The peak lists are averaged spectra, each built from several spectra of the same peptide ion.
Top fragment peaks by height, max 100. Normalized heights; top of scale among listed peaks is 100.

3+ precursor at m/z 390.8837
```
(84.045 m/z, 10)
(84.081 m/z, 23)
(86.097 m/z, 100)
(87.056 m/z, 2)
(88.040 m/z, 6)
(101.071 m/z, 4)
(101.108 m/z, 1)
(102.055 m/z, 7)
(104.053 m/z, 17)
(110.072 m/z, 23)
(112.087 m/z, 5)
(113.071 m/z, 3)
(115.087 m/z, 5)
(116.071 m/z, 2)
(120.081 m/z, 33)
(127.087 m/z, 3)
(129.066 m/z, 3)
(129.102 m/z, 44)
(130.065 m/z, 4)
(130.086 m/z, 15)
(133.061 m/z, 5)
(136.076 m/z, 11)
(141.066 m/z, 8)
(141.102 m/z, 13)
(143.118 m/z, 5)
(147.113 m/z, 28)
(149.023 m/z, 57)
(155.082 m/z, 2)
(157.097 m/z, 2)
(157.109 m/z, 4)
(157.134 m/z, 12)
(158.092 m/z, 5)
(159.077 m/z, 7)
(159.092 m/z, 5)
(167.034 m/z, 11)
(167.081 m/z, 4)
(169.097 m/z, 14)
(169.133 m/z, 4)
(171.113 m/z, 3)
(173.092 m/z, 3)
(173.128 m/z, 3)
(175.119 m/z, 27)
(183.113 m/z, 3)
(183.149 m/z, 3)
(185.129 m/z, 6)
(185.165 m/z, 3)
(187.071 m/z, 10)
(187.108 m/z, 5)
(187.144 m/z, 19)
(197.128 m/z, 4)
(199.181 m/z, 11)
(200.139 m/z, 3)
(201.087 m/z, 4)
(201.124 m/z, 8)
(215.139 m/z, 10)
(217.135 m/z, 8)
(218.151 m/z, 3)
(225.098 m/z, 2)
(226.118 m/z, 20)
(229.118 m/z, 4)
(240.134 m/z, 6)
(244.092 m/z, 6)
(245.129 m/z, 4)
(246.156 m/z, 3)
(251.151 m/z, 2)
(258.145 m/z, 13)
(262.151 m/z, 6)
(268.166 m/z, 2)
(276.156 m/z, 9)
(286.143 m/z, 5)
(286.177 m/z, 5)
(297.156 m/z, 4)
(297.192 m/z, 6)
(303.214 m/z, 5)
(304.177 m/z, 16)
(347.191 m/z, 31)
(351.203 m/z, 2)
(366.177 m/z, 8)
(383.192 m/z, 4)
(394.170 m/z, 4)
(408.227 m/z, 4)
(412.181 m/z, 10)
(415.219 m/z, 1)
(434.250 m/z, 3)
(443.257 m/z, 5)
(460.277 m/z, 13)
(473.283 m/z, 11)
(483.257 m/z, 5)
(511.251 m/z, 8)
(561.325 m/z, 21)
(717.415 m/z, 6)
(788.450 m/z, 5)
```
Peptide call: ADVPAGVTLAEK (very strong, 99%)
Modified residues: none
Explained intensity: 45%
Backbone bonds with an ion: 10 of 11
Protein's organism: Escherichia coli
Fragment assignments:
y1 147.113
y2 276.156
y3 347.191
y4 460.277
y5 561.325
y7 717.415
y8 788.450
y9 2+ 443.257
b2 187.071
b3 286.143
b4 383.192
b6 511.251
y1-H2O 129.102
y1-NH3 130.086
y9-H2O 2+ 434.250
a2 159.077
a3 258.145
a6 483.257
PAG internal 226.118
VPA internal 268.166
TLA internal 286.177
TLAE internal 415.219
imm(E-H2O) 84.045
imm(K-NH3) 84.081
imm(L/I) 86.097
imm(D) 88.040
imm(K) 101.108
imm(E) 102.055

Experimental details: The sample comes from Escherichia coli. Fragmentation used: HCD.